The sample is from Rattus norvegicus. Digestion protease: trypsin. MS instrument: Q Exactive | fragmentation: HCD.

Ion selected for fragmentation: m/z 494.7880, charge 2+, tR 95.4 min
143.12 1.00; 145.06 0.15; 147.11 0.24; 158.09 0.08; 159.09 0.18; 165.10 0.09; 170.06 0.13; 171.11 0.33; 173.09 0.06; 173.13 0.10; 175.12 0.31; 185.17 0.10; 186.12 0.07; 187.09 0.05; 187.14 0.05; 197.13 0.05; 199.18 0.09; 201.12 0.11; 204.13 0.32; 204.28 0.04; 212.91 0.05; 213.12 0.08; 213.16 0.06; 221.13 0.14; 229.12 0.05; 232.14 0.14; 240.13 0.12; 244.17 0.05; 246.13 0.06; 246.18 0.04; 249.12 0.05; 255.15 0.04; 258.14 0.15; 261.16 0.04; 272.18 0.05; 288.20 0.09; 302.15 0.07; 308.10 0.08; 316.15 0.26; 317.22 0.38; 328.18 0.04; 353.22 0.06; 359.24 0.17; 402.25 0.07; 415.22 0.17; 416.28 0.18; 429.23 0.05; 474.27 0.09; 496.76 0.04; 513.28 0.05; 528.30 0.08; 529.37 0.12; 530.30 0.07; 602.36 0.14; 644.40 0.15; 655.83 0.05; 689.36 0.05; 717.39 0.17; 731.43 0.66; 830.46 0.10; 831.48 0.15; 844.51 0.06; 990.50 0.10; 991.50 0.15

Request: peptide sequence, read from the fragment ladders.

A precursor at m/z 494.7880 with charge 2+ means a neutral mass of 987.561 Da.

y ions read from the C-terminal end; the starting point is water plus a proton (19.018):
y1 147.11: +128.09 = K
y2 204.13: +57.02 = G
y3 317.22: +113.09 = L/I
y4 416.28: +99.06 = V
y5 529.37: +113.09 = L/I
y6 644.40: +115.03 = D
y7 731.43: +87.03 = S
y8 844.51: +113.08 = L/I
The whole peptide (MH+) lies 144.06 above the last y ion, matching a mass that would fit G + S

b series read N-terminus first; origin at a proton (1.007):
b2 145.06: +144.05 = a mass that would fit G + S
b3 258.14: +113.08 = L/I

Partial sequence: {144.05}LSDLVLGK. L stands for leucine or isoleucine, which have the same mass.

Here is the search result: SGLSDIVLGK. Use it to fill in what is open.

144.05 = SG (calculated 144.053)
Peptide mass: 987.560 Da (calculated).

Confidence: 99%
Labelled peaks: y7 = 731.43, y3 = 317.22, y2 = 204.13, int LSD = 316.15, y1 = 147.11, y4 = 416.28, int SDIV = 415.22, b3 = 258.14, b2 = 145.06, y6 = 644.40, y5 = 529.37, b3-18 = 240.13, y2-18 = 186.12, y8 = 844.51, int LSDI = 429.23, int DIV = 328.18
Probably mixed in: GLATFC[+57.0215]LDKDALR/3 at m/z 493.93, with b2 = 171.11, y1 = 175.12, y2 = 288.20, y3 = 359.24, y4 = 474.27, y5 = 602.36, y6 = 717.39, y8 = 990.50